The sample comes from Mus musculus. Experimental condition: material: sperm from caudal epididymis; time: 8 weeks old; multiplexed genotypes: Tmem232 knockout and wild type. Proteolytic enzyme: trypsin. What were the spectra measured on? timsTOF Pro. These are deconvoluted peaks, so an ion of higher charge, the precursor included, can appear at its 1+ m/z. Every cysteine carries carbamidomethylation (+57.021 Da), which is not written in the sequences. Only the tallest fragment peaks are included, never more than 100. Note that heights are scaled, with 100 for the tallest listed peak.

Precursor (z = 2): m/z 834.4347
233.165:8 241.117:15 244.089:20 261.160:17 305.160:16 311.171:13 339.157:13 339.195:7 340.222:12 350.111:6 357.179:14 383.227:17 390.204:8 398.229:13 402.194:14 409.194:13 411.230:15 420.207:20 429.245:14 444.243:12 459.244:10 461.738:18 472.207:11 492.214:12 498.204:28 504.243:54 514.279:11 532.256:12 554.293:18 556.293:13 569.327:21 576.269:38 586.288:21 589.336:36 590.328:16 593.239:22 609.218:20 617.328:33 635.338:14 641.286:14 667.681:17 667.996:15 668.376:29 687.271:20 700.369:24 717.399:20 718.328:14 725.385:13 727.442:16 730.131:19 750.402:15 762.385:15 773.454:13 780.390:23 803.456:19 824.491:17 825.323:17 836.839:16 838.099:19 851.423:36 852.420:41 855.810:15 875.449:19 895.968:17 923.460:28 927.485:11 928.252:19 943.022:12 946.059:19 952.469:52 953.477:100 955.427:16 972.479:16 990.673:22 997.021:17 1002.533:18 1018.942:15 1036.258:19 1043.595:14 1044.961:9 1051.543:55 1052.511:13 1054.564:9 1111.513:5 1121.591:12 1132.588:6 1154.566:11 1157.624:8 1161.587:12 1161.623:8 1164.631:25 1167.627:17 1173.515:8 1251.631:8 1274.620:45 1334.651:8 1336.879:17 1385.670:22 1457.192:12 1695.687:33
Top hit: FLENLVTAFNVGSEK (confidence 99%)
Modified residues: none; Calculated mass: 1666.8566 Da; Precursor mass error: -1.1 ppm; Share of listed intensity explained: 21%; Cleavages seen: 8 of 14; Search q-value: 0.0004; Species: Mus musculus; Observed mass: 1666.855 Da; Residues the ladder does not order: F1-L2, F9-V11, G12-K15
Peak identities:
ion	m/z
y4	420.21
y7 +FNV	780.39
y8 +A	851.42
y9 +T	952.47
y10 +V	1051.54
y11 +L	1164.63
b2 +FL	261.16
b3 +E	390.20
b4 +N	504.24
b5 +L	617.33
y4-H2O	402.19
y7-H2O	762.39
a2	233.17
a5	589.34